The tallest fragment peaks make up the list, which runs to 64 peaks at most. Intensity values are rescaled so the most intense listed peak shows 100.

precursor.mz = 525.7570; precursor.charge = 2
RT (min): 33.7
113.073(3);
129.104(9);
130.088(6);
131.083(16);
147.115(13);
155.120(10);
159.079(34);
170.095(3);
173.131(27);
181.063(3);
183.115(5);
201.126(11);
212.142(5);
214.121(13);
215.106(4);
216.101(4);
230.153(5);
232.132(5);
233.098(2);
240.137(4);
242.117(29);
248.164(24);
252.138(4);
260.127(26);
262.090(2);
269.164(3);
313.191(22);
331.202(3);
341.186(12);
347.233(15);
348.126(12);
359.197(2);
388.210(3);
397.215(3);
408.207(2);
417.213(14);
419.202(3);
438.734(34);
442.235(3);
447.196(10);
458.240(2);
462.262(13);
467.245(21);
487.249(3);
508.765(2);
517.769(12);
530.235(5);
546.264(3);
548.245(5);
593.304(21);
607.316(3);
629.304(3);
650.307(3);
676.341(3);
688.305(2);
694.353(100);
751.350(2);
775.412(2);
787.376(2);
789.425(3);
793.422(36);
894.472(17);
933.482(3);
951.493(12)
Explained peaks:
  130.088 y1-NH3
  147.115 y1
  262.090 b2
  789.425 y7
Candidate: NM[+15.9949]PTFEAPK
Confidence in the match: 0.80

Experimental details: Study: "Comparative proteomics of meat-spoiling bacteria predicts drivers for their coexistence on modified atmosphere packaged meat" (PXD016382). Sample details: material: bacterial cells; medium: meat simulation medium; time: exponential growth phase. The digest was prepared with trypsin. Instrument = Q Exactive HF-X; fragmentation = HCD.